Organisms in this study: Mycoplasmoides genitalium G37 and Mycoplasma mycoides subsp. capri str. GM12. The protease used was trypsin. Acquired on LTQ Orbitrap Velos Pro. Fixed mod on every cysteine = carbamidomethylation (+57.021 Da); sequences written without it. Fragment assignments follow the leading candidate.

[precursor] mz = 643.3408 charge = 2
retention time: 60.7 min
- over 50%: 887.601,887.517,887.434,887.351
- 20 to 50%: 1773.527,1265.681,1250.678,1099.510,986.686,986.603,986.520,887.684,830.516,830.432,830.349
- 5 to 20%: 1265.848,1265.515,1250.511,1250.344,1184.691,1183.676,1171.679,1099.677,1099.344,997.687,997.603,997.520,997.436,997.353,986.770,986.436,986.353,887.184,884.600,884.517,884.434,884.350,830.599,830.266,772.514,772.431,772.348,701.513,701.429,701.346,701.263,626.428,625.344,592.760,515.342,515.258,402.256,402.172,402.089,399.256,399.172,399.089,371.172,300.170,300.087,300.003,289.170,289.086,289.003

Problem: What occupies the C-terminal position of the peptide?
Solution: Arginine, i.e. R.

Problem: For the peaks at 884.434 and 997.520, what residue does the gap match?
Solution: gap=113.086; residue=leucine or isoleucine (L/I); residue mass=113.084

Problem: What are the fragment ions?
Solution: 289.17 (y2), 402.26 (y3), 515.34 (y4), 830.43 (y7), 884.43 (b9), 887.43 (y8), 986.52 (y9), 997.52 (b10)

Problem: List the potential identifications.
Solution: ADIVGGEELINR
Estimated probability: 0.99
Competing matches: none found

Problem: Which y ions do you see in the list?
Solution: y2, y3, y4, y7, y8 and y9.

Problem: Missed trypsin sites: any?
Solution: None were missed.